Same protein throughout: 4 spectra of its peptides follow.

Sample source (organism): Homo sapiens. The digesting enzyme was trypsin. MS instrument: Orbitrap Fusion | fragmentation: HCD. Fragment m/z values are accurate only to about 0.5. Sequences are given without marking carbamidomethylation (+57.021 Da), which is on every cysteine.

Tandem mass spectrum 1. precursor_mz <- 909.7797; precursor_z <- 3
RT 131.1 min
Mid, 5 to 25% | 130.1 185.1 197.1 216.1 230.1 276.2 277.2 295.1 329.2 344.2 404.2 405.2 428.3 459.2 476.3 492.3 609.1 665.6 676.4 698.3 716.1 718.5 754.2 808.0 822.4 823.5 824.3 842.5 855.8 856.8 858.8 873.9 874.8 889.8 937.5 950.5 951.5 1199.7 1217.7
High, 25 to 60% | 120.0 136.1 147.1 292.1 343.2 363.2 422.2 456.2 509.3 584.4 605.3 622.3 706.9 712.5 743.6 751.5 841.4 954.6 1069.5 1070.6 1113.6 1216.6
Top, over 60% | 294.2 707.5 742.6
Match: LDNLQQEIDFLTALYQAELSQM[+15.9949]Q (confidence 99%)
Annotated peaks:
b13-H2O(2+)	742.6
y2	294.2
y4	509.3
y1	147.1
immonium F	120.0
b9	1069.5
b12-H2O(2+)	706.9
b5	584.4
immonium Y	136.1
b3	343.2
b10	1216.6
b9 iso1	1070.6
y5	622.3
y3	422.2
b6	712.5
b7	841.4
b8	954.6
y9	1113.6
b13(2+) or y6	751.5
y5-NH3	605.3
b4	456.2
b12(2+)	716.1
y7	822.4
y3-H2O	404.2
y4-NH3	492.3
b15(2+)	889.8
y1-NH3	130.1
y2-H2O	276.2
a4	428.3
y8	950.5
b11(2+)	665.6
b14(2+)	808.0
b7 iso1	842.5
b8-NH3	937.5

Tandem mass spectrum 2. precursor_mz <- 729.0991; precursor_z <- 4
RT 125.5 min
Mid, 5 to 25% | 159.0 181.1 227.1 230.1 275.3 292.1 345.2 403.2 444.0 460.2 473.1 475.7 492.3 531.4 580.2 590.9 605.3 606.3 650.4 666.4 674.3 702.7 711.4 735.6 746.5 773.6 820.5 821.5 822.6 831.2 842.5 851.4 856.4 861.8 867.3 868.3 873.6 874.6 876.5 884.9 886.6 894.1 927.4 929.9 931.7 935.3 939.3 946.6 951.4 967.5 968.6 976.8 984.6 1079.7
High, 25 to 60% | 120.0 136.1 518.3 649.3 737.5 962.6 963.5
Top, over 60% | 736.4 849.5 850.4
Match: YQAELSQMQTQISETNVILSMDNNR (confidence 99%)
Annotated peaks:
y6	736.4
y7	849.5
immonium Y	136.1
y8	962.6
y6 iso1	737.5
y5	649.3
y8 iso1	963.5
y4	518.3
b4	492.3
b2	292.1
b7	820.5
b17(2+)	976.8
y3	403.2
b8	951.4
y5 iso1	650.4
b12(2+)	711.4
b17-H2O(2+)	967.5
b7 iso1	821.5
b5	605.3
b9	1079.7
b3-H2O	345.2

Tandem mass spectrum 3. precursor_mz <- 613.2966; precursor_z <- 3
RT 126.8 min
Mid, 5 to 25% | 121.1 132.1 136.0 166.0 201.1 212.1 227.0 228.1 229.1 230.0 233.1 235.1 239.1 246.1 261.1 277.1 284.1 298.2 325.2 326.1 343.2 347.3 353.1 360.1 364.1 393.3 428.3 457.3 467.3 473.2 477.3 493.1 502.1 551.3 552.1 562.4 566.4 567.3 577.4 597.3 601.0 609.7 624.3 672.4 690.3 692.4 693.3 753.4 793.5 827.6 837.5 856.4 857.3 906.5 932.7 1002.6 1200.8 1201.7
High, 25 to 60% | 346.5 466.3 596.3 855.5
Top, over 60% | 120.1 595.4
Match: THNLEPYFESFINNL (confidence 99%)
Annotated peaks:
immonium F	120.1
b5	595.4
b7	855.5
b6(2+)	346.5
b4	466.3
b5 iso1	596.3
immonium Y	136.0
b7 iso1	856.4
y3-NH3	343.2
b6	692.4
b3	353.1
y2-NH3	229.1
b2	239.1
b8(2+)	502.1
y2	246.1
b9(2+)	566.4
b8	1002.6
b7(2+)	428.3
b10-H2O(2+)	601.0
y1	132.1
b5-H2O	577.4
b7-H2O	837.5
y6-NH3	690.3
a3	325.2
b6 iso1	693.3
b4 iso1	467.3
b5(2+)	298.2
y3	360.1

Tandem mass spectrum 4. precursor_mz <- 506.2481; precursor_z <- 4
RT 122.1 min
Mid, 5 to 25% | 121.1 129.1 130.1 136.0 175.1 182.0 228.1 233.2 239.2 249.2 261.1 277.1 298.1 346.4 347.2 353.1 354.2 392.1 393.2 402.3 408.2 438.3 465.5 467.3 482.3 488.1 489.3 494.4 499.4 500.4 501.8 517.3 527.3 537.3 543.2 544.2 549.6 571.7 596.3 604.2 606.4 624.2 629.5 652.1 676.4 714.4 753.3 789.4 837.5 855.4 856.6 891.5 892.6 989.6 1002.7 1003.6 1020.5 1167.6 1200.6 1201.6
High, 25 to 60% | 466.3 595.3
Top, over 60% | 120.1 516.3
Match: THNLEPYFES[+27.9949]FINNLR (confidence 85%)
Annotated peaks:
immonium F	120.1
y4	516.3
b5	595.3
b4	466.3
y3	402.3
b2	239.2
y4-NH3	499.4
b7	855.4
b3	353.1
immonium Y	136.0
y4 iso1	517.3
b5 iso1	596.3
y5	629.5
y7	891.5
y1	175.1
y4-NH3 iso1	500.4
y8	1020.5
b4 iso1	467.3
y11(2+)	714.4
b3 iso1	354.2
a4	438.3
b7-H2O	837.5
y9	1167.6
b7 iso1	856.6

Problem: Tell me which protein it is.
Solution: Keratin, type II cytoskeletal 1 (KRT1, P04264).

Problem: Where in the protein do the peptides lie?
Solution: THNLEPYFESFINNL (224-238), THNLEPYFESFINNLR (224-239), LDNLQQEIDFLTALYQAELSQMQ (305-327), YQAELSQMQTQISETNVILSMDNNR (319-343).

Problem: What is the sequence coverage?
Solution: 55/644 residues (9%).